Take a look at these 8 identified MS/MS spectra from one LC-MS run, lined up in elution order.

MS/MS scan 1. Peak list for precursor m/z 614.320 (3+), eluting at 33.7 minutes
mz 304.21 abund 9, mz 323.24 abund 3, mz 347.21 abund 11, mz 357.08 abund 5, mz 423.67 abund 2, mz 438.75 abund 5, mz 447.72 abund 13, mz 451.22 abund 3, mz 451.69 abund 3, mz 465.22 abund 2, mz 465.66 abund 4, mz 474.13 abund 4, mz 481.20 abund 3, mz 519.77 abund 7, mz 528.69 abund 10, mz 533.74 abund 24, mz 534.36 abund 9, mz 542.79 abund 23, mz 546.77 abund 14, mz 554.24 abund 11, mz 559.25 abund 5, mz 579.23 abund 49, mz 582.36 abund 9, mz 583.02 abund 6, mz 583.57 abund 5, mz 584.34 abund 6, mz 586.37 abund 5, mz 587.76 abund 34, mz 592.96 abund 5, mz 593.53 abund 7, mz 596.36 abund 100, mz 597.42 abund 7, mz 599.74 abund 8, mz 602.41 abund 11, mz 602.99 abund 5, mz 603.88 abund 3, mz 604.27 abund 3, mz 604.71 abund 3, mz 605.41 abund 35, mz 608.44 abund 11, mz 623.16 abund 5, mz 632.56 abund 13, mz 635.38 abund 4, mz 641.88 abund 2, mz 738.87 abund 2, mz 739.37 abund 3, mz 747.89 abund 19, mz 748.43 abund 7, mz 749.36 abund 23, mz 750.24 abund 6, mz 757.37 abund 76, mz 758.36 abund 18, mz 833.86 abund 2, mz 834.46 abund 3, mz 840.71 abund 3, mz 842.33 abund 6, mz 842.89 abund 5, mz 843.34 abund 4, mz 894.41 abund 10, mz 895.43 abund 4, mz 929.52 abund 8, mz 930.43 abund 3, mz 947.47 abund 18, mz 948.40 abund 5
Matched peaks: y7 757.37; b8-H2O++ 533.74; b5 749.36; b8++ 542.79; b12++ 747.89; b7 947.47; y7 iso1 758.36; y10++ 546.77; y8++ 447.72; prec-H2O+++ 608.44; y3 347.21; y8 894.41; b9-H2O++ 582.36; b7-H2O 929.52; b5 iso1 750.24; b7 iso1 948.40; y5 559.25; b4 635.38; y8 iso1 895.43; b10++ 641.88; b14++ 833.86
Leading candidate: [TMTpro]-ATSANPTHPTPDTAR
Certainty: 0.99
Chemical formula: C71[13C]7H126N22[15N]2O27 | Monoisotopic mass: 1839.9400 Da | From protein: 4-hydroxyphenylpyruvate dioxygenase (KY5_3070c, A0A291Q949) | Residues: 2-16 | Observed mass: 1839.938 Da

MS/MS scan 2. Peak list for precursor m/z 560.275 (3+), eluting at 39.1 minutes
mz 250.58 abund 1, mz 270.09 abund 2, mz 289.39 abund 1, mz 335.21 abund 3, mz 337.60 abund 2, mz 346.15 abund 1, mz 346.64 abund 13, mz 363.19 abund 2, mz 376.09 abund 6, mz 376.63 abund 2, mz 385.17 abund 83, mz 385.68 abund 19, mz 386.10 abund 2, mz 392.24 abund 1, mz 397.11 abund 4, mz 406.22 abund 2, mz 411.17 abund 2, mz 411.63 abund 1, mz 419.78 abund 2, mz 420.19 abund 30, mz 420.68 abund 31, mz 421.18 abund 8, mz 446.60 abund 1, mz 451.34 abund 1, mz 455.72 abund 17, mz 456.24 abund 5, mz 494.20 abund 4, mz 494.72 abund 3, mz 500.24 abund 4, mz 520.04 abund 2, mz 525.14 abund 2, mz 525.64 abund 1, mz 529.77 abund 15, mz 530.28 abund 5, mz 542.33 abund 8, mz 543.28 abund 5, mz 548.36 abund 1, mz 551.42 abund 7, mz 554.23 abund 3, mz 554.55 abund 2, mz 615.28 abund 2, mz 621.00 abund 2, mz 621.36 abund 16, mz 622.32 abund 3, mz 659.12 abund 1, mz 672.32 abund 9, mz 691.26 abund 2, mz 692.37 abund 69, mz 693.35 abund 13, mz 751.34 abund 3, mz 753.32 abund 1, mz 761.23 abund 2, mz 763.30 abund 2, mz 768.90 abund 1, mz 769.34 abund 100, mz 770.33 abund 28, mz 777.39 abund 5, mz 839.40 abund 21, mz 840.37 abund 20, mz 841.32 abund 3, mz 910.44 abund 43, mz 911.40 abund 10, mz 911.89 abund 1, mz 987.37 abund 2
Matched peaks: y7 769.34; y7++ 385.17; b5 692.37; b7 910.44; y8++ 420.68; y7 iso1 770.33; b6 839.40; b7++ 455.72; b4 621.36; y10++ 529.77; b5 iso1 693.35; b5++ 346.64; b7 iso1 911.40; y6 672.32; y9++ 494.20; y4 500.24; y7-H2O 751.34; b4 iso1 622.32; prec-H2O+++ 554.23; y5 615.28; y3 363.19
Leading candidate: [TMTpro]-SGGDAFAPGDHTSR
Certainty: 0.99
Chemical formula: C64[13C]7H108N20[15N]2O25 | Monoisotopic mass: 1677.8032 Da | From protein: DUF8094 domain-containing protein (KY5_2277, A0A291Q727) | Residues: 201-214 | Observed mass: 1677.803 Da

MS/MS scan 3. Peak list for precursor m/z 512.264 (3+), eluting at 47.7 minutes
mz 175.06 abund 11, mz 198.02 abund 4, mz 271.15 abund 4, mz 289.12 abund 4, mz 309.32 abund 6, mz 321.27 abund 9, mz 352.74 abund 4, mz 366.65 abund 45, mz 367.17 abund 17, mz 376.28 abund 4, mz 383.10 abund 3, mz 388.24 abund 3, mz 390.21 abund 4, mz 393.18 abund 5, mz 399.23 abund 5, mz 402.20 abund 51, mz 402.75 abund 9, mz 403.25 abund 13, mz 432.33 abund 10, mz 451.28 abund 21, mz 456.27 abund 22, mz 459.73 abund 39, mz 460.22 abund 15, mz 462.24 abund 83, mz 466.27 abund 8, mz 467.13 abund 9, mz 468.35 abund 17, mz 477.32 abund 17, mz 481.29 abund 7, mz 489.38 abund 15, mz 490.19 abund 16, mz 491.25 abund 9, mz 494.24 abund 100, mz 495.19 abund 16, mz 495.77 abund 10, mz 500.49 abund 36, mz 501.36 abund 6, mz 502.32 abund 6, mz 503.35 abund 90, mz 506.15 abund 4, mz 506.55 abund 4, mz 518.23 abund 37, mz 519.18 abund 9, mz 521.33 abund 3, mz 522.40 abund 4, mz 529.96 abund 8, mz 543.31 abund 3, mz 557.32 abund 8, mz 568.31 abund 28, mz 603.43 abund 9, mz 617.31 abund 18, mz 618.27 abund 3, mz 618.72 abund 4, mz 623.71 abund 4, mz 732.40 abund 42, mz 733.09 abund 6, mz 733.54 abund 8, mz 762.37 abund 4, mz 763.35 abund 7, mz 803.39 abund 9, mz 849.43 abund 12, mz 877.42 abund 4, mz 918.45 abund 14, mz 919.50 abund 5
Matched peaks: y7++ or b5++ 402.20; y6++ 366.65; b4 or y6 732.40; b6++ 459.73; y4 518.23; b7-H2O++ 500.49; y5 617.31; b2 489.38; b6 918.45; y3 403.25; y1 175.06; y4 iso1 519.18; b3 603.43; y8++ 467.13; y7 803.39; y5++ 309.32; b6 iso1 919.50; b1 376.28; y2 289.12; y2-H2O 271.15; y5 iso1 618.27
Leading candidate: [TMTpro]-ALNEADVDNNR
Certainty: 0.99
Chemical formula: C56[13C]7H104N18[15N]2O24 | Monoisotopic mass: 1533.7708 Da | From protein: Small ribosomal subunit protein uS9 (rpsI, A0A291QEA9) | Residues: 128-138 | Observed mass: 1533.770 Da

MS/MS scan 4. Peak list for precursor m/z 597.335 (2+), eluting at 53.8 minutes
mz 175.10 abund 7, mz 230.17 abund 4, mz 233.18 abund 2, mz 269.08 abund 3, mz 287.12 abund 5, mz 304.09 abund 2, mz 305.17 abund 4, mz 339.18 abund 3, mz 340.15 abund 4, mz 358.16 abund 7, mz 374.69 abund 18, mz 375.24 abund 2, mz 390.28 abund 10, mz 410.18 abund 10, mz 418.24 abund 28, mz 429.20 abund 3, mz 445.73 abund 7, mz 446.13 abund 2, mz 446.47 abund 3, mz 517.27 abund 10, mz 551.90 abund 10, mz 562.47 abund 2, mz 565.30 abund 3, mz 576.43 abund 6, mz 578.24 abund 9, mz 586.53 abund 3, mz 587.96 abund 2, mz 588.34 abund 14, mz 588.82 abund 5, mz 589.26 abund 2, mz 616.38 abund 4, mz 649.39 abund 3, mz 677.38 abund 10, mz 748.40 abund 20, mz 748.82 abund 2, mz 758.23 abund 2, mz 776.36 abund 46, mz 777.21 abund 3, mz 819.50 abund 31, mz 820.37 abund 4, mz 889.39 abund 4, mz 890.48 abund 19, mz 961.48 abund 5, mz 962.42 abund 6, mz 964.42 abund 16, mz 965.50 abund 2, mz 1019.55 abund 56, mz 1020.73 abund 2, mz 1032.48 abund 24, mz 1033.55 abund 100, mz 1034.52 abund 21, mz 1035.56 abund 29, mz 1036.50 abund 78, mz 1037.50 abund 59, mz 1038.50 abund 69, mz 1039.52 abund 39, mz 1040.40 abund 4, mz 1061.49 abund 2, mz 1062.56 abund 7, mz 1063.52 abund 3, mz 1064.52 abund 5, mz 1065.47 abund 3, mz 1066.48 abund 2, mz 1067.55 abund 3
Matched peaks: b7 1019.55; y7 776.36; b5 819.50; b1 418.24; b4 748.40; b6 890.48; prec-H2O++ 588.34; b3 677.38; a1 390.28; y5 517.27; b2 578.24; y3-NH3 358.16; y1 175.10; y2-NH3 287.12; y6 616.38; b5 iso1 820.37; y4-NH3 429.20; y7 iso1 777.21; a3 649.39; y2 304.09; y3 375.24; b7 iso1 1020.73
Leading candidate: [TMTpro]-IC[Carbamidomethyl]VAAAER
Certainty: 0.99
Chemical formula: C44[13C]7H89N13[15N]2O15S | Monoisotopic mass: 1192.6559 Da | Observed mass: 1192.655 Da

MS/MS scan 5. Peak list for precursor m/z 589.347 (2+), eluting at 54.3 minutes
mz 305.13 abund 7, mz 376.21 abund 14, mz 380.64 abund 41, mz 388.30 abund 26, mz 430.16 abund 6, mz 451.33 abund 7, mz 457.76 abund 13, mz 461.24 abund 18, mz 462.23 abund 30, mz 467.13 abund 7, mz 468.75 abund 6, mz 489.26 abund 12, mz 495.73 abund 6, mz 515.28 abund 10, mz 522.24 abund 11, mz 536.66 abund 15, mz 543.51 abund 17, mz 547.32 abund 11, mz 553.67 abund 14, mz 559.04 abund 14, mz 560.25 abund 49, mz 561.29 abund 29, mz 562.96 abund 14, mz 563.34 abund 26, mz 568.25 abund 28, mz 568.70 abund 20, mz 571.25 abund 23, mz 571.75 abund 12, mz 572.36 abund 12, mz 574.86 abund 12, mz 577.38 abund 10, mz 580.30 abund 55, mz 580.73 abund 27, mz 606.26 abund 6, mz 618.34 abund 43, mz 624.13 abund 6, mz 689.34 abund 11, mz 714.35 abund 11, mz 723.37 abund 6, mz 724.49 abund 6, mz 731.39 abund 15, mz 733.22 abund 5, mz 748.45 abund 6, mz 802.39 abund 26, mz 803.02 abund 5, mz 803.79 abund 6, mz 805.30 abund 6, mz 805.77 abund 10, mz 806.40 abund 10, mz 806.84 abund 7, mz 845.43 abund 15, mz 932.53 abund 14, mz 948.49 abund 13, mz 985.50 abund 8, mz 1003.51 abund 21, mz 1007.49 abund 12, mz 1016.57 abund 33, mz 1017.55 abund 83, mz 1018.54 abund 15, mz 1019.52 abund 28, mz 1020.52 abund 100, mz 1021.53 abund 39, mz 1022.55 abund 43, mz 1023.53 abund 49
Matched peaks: prec-H2O++ 580.30; b3 560.25; y6 618.34; y5 561.29; y8 802.39; b8 1003.51; y7 731.39; b1 376.21; b7 932.53; b5-H2O or y7-NH3 714.35; b8-H2O 985.50
Leading candidate: [TMTpro]-AALGDVTAR
Certainty: 0.90
Lower-ranked matches: [TMTpro]-ALELNSAR (0.05)
More than one peptide fits the precursor and some of the fragments.
Chemical formula: C44[13C]7H89N13[15N]2O16 | Monoisotopic mass: 1176.6787 Da | From protein: Amino acid adenylation domain-containing protein (J4032_19745, A0ABY3WPM5) | Residues: 3819-3827 | Observed mass: 1176.679 Da

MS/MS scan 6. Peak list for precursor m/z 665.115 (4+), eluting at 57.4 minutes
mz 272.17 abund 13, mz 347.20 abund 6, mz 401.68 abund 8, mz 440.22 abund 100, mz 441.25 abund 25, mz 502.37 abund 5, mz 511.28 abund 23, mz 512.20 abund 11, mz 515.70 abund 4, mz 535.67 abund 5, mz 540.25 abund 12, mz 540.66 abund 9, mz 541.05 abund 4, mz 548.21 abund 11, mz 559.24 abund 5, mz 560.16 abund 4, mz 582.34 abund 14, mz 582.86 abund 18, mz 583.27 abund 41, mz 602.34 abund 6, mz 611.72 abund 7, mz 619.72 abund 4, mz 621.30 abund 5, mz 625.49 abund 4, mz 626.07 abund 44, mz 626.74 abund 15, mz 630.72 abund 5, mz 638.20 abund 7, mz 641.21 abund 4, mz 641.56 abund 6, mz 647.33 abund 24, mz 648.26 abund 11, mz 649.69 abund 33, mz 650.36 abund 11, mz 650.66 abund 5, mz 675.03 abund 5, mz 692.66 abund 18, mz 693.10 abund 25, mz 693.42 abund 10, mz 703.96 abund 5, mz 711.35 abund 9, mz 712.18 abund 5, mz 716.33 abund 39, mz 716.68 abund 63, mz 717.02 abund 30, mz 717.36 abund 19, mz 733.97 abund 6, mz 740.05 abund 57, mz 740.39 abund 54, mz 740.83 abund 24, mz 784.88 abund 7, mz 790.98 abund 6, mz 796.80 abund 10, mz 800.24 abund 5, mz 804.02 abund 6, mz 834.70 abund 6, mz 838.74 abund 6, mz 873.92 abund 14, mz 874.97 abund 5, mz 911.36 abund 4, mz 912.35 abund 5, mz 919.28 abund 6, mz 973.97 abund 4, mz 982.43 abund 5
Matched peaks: y4 440.22; y4 iso1 441.25; b4 647.33; y5 511.28; y12-H2O++ 582.86; y6 582.34; b12++ 873.92; y2 272.17; b5++ 540.25; b4 iso1 648.26; y7 711.35; y7 iso1 712.18; y10 982.43; y9 911.36
Leading candidate: [TMTpro]-AAAEK[TMTpro]PAVEEAAEAEAAPAPR
Certainty: 0.90
Chemical formula: C103[13C]14H191N27[15N]4O38 | Monoisotopic mass: 2656.4317 Da | From protein: Ribonuclease E (KY5_2715c, A0A291Q8D8) | Residues: 224-244 | Observed mass: 2656.431 Da

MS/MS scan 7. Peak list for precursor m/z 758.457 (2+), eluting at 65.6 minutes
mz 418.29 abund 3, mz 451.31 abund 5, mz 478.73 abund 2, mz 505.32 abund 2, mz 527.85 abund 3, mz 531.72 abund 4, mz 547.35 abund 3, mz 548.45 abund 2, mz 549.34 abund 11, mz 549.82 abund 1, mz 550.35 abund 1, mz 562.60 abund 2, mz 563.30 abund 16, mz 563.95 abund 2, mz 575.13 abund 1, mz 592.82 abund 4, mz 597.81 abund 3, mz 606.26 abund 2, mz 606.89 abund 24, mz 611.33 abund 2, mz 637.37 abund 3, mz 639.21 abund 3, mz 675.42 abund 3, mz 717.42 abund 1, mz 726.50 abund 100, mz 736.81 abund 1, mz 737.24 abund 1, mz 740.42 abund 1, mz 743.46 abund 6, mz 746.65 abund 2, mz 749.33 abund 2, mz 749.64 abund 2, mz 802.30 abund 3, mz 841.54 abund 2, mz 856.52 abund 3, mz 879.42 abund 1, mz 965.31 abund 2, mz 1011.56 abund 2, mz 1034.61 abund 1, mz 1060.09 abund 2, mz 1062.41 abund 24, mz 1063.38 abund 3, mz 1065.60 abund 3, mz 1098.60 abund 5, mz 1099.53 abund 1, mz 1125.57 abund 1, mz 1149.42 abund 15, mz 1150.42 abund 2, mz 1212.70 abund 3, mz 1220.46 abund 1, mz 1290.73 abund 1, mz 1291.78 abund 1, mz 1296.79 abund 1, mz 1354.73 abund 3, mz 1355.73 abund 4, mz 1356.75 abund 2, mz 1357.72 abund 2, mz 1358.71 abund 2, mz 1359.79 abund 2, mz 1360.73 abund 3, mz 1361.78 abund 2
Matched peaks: y1 451.31; y8 1098.60; y3 637.37; b8 1065.60; b1 418.29; b4 675.42; y5 841.54; y8 iso1 1099.53
Leading candidate: [TMTpro]-LSGLGM[Oxidation]SVK[TMTpro]
Certainty: 0.90
Chemical formula: C54[13C]14H120N12[15N]4O19S | Monoisotopic mass: 1514.8987 Da | From protein: Cholesterol esterase (KY5_5546, A0A291QGF0) | Residues: 191-199 | Observed mass: 1514.899 Da

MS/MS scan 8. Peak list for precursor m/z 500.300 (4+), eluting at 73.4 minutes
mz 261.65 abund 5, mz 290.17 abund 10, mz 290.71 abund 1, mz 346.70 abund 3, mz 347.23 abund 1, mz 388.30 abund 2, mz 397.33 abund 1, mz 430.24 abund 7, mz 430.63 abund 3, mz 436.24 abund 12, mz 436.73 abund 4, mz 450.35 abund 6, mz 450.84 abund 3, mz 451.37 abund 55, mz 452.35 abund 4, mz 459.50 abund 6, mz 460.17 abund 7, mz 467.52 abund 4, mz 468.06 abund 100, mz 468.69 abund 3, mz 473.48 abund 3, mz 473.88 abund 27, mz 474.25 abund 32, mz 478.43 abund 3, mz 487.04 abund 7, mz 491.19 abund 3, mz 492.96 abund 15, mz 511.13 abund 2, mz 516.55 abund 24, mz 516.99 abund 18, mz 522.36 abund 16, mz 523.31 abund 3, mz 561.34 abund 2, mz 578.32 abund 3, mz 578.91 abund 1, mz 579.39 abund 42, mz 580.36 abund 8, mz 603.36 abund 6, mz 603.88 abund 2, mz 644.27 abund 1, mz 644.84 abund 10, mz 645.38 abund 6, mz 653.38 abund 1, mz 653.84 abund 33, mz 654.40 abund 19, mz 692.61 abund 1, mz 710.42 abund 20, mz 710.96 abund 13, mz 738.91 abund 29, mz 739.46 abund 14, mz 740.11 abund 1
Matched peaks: y1 451.37; y3 579.39; b10++ 653.84; b12++ 738.91; b11++ 710.42; y2 522.36; b10-H2O++ 644.84; y3++ 290.17; y3 iso1 580.36; b9++ 603.36; y1 iso1 452.35; y2 iso1 523.31; y3-H2O 561.34
Leading candidate: [TMTpro]-GRPAPAGFFTLGAK[TMTpro]
Certainty: 0.90
Chemical formula: C81[13C]14H150N20[15N]4O22 | Monoisotopic mass: 1997.1708 Da | From protein: Peptidase S8/S53 domain-containing protein (KY5_5080, A0A291QEW0) | Residues: 555-568 | Observed mass: 1997.171 Da

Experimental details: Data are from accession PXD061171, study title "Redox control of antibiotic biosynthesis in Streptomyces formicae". Sample: Streptomyces formicae. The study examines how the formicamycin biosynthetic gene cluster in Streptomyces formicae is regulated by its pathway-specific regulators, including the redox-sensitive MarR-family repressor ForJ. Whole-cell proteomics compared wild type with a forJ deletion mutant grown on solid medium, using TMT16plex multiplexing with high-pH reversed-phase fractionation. Experimental condition: material: whole-cell biomass; medium: SFM agar; time: 5 days growth. For digestion, trypsin was used. Instrument: Orbitrap Eclipse, CID. Fragment m/z values are accurate only to about 0.5.